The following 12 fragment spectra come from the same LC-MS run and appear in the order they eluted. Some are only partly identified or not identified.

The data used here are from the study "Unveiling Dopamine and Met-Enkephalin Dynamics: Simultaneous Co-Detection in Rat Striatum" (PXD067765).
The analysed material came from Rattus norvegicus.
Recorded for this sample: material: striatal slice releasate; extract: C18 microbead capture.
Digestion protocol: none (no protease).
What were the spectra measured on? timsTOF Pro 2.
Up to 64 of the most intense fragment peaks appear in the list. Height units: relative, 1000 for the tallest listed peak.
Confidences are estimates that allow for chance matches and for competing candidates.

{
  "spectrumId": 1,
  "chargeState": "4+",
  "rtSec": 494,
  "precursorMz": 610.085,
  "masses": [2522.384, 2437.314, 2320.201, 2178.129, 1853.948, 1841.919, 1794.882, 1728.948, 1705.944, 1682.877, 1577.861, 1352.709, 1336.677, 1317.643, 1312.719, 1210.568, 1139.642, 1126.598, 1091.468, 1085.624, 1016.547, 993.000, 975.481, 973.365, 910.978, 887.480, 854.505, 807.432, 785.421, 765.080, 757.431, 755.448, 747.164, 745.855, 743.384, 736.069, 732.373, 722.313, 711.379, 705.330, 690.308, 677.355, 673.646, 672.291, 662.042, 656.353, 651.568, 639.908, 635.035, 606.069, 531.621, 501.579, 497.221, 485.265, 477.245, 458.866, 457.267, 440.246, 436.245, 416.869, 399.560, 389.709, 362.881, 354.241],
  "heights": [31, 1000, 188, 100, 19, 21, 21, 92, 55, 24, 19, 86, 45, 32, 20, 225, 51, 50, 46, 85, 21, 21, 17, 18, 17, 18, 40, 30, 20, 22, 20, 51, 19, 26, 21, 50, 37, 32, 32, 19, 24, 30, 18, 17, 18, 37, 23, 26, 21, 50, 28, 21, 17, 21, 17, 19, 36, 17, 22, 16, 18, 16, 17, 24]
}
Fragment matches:
- 457.267: y4
- 732.373: y7 +STS
- 1085.624: y10 +PKK
- 656.353: y12 2+ +PE
- 1682.877: y15 +DQQ
- 755.448: b6
- 1126.598: b9 +DQQ
- 1352.709: b11 +PE
- 1577.861: b13 +PK
- 1705.944: b14 +K
- 736.069: b19 3+
- 2320.201: b20 +N
- 440.246: y4-NH3
- 711.379: y13-H2O 2+
- 1794.882: y16-NH3
- 2178.129: y19-H2O
- 2437.314: parent
- 354.241: int. PKK
Suggested sequence: KLQKKEDQQPEPKKSTSPKNV
Match probability: 90%
Modified residues: none | Calculated mass: 2436.3336 Da | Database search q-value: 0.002

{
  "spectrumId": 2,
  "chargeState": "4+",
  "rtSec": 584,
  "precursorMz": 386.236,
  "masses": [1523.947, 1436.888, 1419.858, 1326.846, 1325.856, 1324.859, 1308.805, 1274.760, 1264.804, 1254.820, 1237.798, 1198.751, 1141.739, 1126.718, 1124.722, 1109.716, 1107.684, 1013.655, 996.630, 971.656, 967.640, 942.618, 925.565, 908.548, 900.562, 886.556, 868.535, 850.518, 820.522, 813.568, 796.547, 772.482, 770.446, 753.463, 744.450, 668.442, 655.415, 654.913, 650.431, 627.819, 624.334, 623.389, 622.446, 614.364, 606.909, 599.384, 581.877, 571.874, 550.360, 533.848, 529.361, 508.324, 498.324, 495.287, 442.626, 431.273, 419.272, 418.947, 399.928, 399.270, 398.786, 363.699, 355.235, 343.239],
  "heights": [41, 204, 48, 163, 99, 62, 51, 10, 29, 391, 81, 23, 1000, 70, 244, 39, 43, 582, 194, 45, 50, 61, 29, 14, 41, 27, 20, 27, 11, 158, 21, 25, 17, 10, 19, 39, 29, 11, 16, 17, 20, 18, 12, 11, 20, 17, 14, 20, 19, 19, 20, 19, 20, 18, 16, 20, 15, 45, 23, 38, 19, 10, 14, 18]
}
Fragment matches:
- 529.361: y4
- 343.239: y5 2+ +R
- 813.568: y6 +K
- 942.618: y7 +E
- 1013.655: y8 +A
- 1141.739: y9 +K
- 1254.820: y10 +L
- 418.947: y10 3+
- 1325.856: y11 +A
- 442.626: y11 3+
- 668.442: y5-NH3
- 796.547: y6-NH3
- 925.565: y7-NH3
- 996.630: y8-NH3
- 498.324: y8-H2O 2+
- 1124.722: y9-NH3
- 1237.798: y10-NH3
- 1308.805: y11-NH3
- 654.913: y11-NH3 2+
- 1436.888: y12-H2O
Suggested sequence: SEALKAEKRRLIK
Match probability: 99%
Modified residues: none | Calculated mass: 1540.9413 Da | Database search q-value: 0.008

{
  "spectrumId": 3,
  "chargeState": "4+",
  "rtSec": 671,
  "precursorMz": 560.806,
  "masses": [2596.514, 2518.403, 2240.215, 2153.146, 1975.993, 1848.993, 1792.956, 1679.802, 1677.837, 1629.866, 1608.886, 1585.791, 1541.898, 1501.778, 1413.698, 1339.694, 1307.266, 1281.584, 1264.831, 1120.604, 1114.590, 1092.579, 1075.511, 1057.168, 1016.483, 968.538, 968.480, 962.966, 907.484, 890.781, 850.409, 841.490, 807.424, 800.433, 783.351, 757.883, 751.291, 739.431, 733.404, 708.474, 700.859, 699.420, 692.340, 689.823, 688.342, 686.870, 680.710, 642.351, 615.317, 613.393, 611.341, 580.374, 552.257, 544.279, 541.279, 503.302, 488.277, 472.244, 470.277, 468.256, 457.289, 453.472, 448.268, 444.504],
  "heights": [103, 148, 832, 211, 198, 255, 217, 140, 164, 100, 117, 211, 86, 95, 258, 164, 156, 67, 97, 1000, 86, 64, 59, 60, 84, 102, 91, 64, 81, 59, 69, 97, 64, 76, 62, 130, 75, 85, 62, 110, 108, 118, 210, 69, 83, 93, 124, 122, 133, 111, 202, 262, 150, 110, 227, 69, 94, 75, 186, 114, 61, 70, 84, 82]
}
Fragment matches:
- 448.268: y4
- 611.341: y5 +Y
- 739.431: y6 +K
- 968.538: y9 +GAT
- 1413.698: y14
- 757.883: y15 2+ +T
- 613.393: b5
- 700.859: b14 2+
- 1501.778: b15 +T
- 1629.866: b16 +K
- 1792.956: b17 +Y
- 708.474: b6-H2O
- 692.340: b14-NH3 2+
- 1120.604: parent 2+
- 2240.215: parent
Suggested sequence: KKVEKITSEGGDGATKYITKS
Match probability: 90%
Modified residues: none | Calculated mass: 2239.2060 Da | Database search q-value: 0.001

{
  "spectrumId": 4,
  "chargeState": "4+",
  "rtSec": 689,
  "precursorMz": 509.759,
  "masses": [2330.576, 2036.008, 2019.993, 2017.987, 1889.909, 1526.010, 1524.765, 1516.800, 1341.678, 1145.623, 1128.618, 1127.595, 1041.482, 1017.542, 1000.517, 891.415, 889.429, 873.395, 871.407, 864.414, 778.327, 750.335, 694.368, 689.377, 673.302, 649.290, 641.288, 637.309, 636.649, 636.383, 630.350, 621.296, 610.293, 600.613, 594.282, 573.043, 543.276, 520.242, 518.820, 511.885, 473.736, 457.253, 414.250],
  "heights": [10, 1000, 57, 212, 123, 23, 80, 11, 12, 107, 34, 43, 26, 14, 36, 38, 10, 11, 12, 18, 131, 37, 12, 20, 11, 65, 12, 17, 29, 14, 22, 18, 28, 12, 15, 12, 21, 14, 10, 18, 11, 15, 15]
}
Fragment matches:
- 689.377: y5
- 473.736: y7 2+ +EQ
- 1017.542: y8 +A
- 1145.623: y9 +K
- 694.368: y11 2+ +EI
- 1516.800: y12 +E
- 520.242: b4
- 649.290: b5 +E
- 778.327: b6 +E
- 891.415: b7 +I
- 610.293: b10 2+ +KAE
- 1889.909: b15
- 1000.517: y8-NH3
- 1127.595: y9-H2O
- 1128.618: y9-NH3
- 873.395: b7-H2O
- 621.296: a5
- 750.335: a6
- 2036.008: parent
- 543.276: int. EERK
Suggested sequence: SRFEEEIKAEQEERKK
Match probability: 99%
Modified residues: none | Calculated mass: 2035.0334 Da | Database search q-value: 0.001

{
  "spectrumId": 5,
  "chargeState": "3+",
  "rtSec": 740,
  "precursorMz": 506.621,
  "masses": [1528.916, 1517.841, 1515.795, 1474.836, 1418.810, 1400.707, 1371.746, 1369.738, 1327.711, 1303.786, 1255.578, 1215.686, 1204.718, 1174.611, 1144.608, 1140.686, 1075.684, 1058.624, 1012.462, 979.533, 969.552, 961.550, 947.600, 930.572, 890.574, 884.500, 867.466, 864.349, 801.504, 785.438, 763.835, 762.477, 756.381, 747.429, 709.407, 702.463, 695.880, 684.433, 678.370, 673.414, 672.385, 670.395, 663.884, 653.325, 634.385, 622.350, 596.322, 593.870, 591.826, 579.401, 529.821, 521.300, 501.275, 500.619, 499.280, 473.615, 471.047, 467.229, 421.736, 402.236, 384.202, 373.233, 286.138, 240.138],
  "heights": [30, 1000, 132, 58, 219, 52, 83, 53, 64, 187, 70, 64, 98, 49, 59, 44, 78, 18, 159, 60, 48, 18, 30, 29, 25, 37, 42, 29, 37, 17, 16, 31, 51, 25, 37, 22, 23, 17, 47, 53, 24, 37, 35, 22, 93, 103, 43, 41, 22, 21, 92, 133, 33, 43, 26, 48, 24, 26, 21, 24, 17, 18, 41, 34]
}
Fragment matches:
- 521.300: y4
- 634.385: y5 +I
- 762.477: y6 +K
- 890.574: y7 +K
- 947.600: y8 +G
- 1075.684: y9 +K
- 1204.718: y10 +E
- 1303.786: y11 +V
- 1418.810: y12 +D
- 473.615: y12 3+
- 286.138: b5 2+
- 756.381: b7 +GK
- 499.280: b9 2+ +KI
- 1144.608: b10 +F
- 622.350: b11 2+ +V
- 1371.746: b12 +Q
- 373.233: y6-NH3 2+
- 930.572: y8-NH3
- 529.821: y9-NH3 2+
- 593.870: y10-H2O 2+
- 979.533: b9-H2O
- 500.619: parent-H2O 3+
- 1517.841: parent
Suggested sequence: (ac)-GDVEKGKKIFVQK
Match probability: 99%
Modified residues: acetylation on the N-terminus | Calculated mass: 1516.8613 Da | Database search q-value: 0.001

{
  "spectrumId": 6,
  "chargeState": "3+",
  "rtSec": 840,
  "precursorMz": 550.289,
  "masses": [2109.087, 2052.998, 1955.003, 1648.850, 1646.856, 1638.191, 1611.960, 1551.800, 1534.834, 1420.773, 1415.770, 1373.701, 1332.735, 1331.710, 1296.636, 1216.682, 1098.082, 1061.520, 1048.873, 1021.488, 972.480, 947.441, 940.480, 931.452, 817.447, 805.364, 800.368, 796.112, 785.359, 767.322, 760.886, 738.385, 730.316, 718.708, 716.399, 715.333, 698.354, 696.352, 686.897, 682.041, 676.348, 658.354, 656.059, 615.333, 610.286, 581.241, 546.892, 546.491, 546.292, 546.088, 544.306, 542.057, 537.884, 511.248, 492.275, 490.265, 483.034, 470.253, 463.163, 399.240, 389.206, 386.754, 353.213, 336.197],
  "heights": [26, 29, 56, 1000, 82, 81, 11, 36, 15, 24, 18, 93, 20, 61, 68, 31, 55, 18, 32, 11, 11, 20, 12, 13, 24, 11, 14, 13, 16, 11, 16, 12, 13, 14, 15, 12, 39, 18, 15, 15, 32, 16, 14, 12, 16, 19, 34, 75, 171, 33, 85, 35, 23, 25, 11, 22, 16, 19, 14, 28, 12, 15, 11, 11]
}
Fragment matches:
- 947.441: y8
- 1296.636: y11 +HVI
- 698.354: y12 2+ +V
- 1551.800: y14 +GV
- 353.213: b4
- 490.265: b5 +H
- 817.447: b8 +VID
- 1373.701: b13
- 1648.850: parent
Suggested sequence: PGVVHVIDIDRGDEK
Match probability: 90%
Modified residues: none | Calculated mass: 1647.8580 Da | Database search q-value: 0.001

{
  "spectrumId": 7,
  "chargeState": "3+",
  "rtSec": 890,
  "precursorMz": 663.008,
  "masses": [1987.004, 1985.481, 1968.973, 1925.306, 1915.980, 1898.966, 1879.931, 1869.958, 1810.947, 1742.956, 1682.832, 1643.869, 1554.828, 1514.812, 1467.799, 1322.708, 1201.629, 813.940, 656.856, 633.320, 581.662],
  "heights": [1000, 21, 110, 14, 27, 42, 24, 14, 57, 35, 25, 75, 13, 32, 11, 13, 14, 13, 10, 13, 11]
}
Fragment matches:
- 1201.629: y10
- 1514.812: y13 +SLI
- 1643.869: y14 +E
- 1742.956: y15 +V
- 1554.828: b13
- 1682.832: b14 +Q
- 1810.947: b15 +K
- 633.320: y6-H2O
- 813.940: y14-NH3 2+
- 1879.931: b16-H2O
- 1987.004: parent
Suggested sequence: DEVESLIKRHEAFQKSA
Match probability: 90%
Modified residues: none | Calculated mass: 1986.0171 Da | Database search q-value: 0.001

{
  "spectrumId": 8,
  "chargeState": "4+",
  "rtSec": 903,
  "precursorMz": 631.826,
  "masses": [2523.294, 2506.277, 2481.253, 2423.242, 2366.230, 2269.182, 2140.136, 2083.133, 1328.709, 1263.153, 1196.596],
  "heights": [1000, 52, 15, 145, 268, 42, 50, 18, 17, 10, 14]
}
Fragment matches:
- 1328.709: y11
- 2083.133: y19
- 2140.136: y20 +G
- 2269.182: y21 +E
- 2366.230: y22 +P
- 2423.242: y23 +G
- 1196.596: b13
Suggested sequence: TGPEGGKGRAVADALNRQIREEVT
Match probability: 90%
Modified residues: none | Calculated mass: 2523.3154 Da | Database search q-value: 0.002

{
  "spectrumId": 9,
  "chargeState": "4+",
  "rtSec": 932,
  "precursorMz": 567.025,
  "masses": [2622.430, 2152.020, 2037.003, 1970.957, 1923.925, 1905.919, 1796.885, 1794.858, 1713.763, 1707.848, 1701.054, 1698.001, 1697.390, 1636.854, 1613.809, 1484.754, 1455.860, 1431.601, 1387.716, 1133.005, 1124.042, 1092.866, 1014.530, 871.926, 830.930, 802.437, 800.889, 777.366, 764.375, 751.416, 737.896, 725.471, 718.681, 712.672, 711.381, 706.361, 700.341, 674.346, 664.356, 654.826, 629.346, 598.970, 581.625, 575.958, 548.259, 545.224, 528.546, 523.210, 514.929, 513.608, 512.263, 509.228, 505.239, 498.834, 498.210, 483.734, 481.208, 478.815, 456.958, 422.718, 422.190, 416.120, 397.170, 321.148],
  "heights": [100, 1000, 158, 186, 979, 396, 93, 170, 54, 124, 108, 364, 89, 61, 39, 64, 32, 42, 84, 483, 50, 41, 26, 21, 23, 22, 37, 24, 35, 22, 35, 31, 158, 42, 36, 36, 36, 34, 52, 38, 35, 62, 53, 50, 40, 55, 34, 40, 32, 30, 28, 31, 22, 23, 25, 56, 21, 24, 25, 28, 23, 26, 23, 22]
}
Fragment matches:
- 397.170: y7 2+
- 700.341: y12 2+
- 1713.763: y15 +NAE
- 2037.003: y18 +LLP
- 2152.020: y19 +D
- 1923.925: b17
- 481.208: y8-H2O 2+
- 1905.919: b17-H2O
Suggested sequence: LDLLPNAESPVHWPEQPEGH
Match probability: 40%

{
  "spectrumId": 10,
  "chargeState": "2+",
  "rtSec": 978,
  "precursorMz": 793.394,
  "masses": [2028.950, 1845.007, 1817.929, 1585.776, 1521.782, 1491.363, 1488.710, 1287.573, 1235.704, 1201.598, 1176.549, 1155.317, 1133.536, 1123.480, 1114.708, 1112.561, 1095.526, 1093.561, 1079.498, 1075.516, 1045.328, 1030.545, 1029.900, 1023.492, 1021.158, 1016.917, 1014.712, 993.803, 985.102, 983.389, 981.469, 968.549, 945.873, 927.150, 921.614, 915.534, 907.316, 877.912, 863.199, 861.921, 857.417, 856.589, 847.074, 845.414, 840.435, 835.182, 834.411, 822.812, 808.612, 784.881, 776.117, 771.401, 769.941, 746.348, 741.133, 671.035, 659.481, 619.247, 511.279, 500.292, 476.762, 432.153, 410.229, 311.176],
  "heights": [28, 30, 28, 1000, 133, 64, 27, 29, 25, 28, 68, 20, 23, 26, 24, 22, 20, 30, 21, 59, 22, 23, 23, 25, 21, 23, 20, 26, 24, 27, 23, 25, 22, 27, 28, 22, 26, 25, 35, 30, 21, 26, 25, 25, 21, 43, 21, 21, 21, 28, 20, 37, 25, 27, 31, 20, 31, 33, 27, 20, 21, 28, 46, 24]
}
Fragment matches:
- 432.153: y3 +EM(ox)H
- 746.348: y6 +KSV
- 845.414: y7 +V
- 1075.516: y9 +TE
- 1176.549: y10 +T
- 1488.710: y13 +VNV
- 311.176: b3 +PVN
- 410.229: b4 +V
- 511.279: b5 +T
- 840.435: b8 +TEV
- 968.549: b9 +K
- 1112.561: y10-CH4SO
- 784.881: parent-NH3 2+
- 1585.776: parent
Suggested sequence: PVNVTTEVKSVEM(ox)H
Match probability: 90%
Modified residues: oxidation on M13 | Calculated mass: 1584.7818 Da | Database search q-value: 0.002

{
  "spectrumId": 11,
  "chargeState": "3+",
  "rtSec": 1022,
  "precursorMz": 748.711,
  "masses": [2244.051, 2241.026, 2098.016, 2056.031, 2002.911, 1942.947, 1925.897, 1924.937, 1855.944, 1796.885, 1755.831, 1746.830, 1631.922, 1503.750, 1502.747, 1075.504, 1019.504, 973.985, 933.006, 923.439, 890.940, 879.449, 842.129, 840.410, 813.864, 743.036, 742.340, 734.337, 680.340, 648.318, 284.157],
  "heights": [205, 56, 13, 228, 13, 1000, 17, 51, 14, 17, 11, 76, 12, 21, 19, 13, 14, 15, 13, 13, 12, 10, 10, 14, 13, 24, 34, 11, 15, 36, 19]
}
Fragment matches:
- 1019.504: y9
- 1502.747: y14
- 1746.830: y16 +DE
- 923.439: y17 2+ +V
- 1942.947: y18 +P
- 648.318: y18 3+
- 2056.031: y19 +L
- 742.340: b7
- 1924.937: y18-H2O
- 1925.897: y18-NH3
- 284.157: b3-H2O
- 743.036: parent-NH3 3+
- 1503.750: y14 iso1
Suggested sequence: STLPVDEGSPLEKLEQKETSG
Match probability: 90%
Modified residues: none | Calculated mass: 2243.1169 Da | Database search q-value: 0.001

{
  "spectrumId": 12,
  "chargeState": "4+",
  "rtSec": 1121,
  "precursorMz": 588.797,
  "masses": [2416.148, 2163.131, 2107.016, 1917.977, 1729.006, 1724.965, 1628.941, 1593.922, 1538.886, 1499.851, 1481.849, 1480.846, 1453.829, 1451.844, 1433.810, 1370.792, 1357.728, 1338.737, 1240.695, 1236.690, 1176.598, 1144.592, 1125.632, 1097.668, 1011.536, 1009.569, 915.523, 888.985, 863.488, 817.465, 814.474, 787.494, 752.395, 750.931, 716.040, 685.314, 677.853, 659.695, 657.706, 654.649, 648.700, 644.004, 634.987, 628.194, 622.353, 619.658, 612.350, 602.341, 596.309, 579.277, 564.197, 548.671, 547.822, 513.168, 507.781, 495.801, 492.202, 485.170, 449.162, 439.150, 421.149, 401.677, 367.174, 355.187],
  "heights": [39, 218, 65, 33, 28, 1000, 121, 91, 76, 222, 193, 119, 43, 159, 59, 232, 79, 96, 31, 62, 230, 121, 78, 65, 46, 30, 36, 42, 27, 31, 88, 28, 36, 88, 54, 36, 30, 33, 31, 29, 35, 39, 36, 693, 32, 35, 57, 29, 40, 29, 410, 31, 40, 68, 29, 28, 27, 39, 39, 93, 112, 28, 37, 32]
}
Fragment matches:
- 1370.792: y12
- 1499.851: y13 +E
- 814.474: y14 2+ +K
- 1724.965: y15 +P
- 659.695: y17 3+ +HD
- 2163.131: y19 +EG
- 513.168: b4
- 628.194: b5 +D
- 2107.016: b17
- 1481.849: y13-H2O
- 564.197: b5-CH4SO
- 485.170: a4
- 1176.598: parent 2+
- 355.187: int. PKE
- 439.150: int. EGHD
Suggested sequence: (ac)-M(ox)EGHDPKEPEQLRKLFIGGL
Match probability: 90%
Modified residues: acetylation on the N-terminus and oxidation on M1 | Calculated mass: 2351.1944 Da | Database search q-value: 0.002